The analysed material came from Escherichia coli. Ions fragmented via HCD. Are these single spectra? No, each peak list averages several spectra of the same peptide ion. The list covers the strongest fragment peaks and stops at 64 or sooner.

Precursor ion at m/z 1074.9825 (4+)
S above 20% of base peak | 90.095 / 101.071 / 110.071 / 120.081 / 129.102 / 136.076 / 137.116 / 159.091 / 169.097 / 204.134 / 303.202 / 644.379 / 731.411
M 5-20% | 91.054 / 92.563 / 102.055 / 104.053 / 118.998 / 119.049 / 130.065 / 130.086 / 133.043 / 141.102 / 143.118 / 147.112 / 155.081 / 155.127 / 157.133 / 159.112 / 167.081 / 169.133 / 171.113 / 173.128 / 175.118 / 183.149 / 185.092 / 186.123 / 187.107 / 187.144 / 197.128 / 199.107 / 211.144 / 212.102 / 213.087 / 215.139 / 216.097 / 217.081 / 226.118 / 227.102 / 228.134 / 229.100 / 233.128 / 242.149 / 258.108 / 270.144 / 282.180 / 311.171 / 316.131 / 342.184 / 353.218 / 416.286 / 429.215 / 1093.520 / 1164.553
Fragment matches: 147.112 is y_1 +K | 204.134 is y_2 +G | 303.202 is y_3 +V | 416.286 is y_4 +I | 644.379 is y_6 +PM | 731.411 is y_7 +S | 1093.520 is y_10 +C[+57.0215]CV | 1164.553 is y_11 +A | 187.107 is b_2 +VS | 129.102 is y_1-H2O | 130.086 is y_1-NH3 | 186.123 is y_2-H2O | 169.097 is b_2-H2O | 282.180 is b_3-H2O | 159.112 is a_2 | 316.131 is int(SPM) | 342.184 is int(PMI) | 429.215 is int(SPMI) | 101.071 is immonium Q | 102.055 is immonium E | 104.053 is immonium M | 120.081 is immonium F | 133.043 is immonium C(cam) | 136.076 is immonium Y
Assignment: VSIDTSSLQYENDDLMRPDFN[+0.9840]NDDYAIAC[+57.0215]CVSPMIVGK - 20%; alternatively VSIDTSSLQYEN[+0.9840]DDLMRPDFNNDDYAIAC[+57.0215]CVSPMIVGK - 20%; alternatively VSIDTSSLQYENDDLMRPDFNN[+0.9840]DDYAIAC[+57.0215]CVSPMIVGK - 20%
Too few site-determining ions to place the modification firmly.